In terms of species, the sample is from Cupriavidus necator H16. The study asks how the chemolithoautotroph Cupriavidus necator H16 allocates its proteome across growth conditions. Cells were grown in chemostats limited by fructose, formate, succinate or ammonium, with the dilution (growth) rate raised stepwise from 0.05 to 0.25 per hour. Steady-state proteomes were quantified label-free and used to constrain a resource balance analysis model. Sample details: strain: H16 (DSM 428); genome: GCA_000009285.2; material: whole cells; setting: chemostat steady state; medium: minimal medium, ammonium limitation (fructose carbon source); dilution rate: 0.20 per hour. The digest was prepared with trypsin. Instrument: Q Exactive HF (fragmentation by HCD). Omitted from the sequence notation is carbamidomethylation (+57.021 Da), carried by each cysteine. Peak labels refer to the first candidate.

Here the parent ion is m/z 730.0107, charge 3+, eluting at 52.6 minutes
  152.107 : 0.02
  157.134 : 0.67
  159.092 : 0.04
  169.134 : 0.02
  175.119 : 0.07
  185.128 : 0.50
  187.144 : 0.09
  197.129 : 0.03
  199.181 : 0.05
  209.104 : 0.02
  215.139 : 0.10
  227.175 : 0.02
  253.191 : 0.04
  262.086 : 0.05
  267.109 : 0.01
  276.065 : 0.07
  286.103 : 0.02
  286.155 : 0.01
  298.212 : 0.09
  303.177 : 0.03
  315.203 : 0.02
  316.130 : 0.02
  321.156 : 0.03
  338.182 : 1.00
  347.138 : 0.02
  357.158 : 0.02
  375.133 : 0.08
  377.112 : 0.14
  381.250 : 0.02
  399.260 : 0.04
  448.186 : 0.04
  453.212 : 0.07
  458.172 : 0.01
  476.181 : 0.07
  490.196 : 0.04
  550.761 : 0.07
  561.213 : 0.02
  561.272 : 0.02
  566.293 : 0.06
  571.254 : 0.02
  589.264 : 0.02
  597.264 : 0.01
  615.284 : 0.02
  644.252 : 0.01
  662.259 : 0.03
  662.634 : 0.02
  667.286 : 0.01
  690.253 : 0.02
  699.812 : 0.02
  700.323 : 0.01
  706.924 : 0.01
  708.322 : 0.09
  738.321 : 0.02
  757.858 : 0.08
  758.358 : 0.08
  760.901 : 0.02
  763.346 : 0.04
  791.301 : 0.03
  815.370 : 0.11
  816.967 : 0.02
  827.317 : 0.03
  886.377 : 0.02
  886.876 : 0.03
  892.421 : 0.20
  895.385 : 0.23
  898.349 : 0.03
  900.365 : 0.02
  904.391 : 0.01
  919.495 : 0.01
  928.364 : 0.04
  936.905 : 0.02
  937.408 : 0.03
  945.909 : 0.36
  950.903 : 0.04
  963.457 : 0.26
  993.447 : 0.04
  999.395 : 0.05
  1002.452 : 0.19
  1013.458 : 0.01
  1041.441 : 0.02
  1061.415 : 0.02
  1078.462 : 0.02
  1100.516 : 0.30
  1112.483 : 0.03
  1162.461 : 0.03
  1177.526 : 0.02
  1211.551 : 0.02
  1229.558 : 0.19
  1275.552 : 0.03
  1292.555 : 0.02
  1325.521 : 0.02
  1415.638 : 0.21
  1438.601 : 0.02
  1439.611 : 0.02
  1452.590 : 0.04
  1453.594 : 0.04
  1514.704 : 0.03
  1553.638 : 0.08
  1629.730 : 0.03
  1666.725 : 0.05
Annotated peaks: 175.119 = y1 +R; 338.182 = y2 +Y; 453.212 = y3 +D; 566.293 = y4 +I; 892.421 = y6 +YY; 963.457 = y7 +A; 1100.516 = y8 +H; 550.761 = y8^2; 1229.558 = y9 +E; 615.284 = y9^2; 1415.638 = y10 +W; 708.322 = y10^2; 1514.704 = y11 +V; 757.858 = y11^2; 1629.730 = y12 +D; 815.370 = y12^2; 895.385 = y13^2 +C; 945.909 = y14^2 +T; 1002.452 = y15^2 +L; 185.128 = b2 +AL; 298.212 = b3 +L; 399.260 = b4 +T; 321.156 = y2-NH3; 1211.551 = y9-H2O; 699.812 = y10-NH3^2; 886.377 = y13-H2O^2; 886.876 = y13-NH3^2; 936.905 = y14-H2O^2; 993.447 = y15-H2O^2; 381.250 = b4-H2O; 157.134 = a2; 187.144 = internal LT-CO; 197.129 = internal LT-H2O; 199.181 = internal LL-CO; 209.104 = internal HA; 215.139 = internal LT; 227.175 = internal LL; 262.086 = internal TC; 267.109 = internal EH; 276.065 = internal CD; 286.155 = internal VW; 316.130 = internal WE; 375.133 = internal CDV; 377.112 = internal TCD; 476.181 = internal TCDV; 490.196 = internal LTCD; 561.213 = internal CDVW; 159.092 = immonium W; 758.358 = y11^2 isotope; 937.408 = y14-H2O^2 isotope
Proposed sequence: ALLTCDVWEHAYYIDYR
Estimated confidence: very high
Next best: none
Mods: only the fixed ones; Elemental formula: C101H142N24O29S; Calculated monoisotopic mass: 2187.0095 Da; Share of listed intensity explained: 83%; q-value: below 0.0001; From protein: Superoxide dismutase (sodA, Q0KE13); Protein positions: 152-168; Protein's organism: Cupriavidus necator; Order taken from the database: A1-L2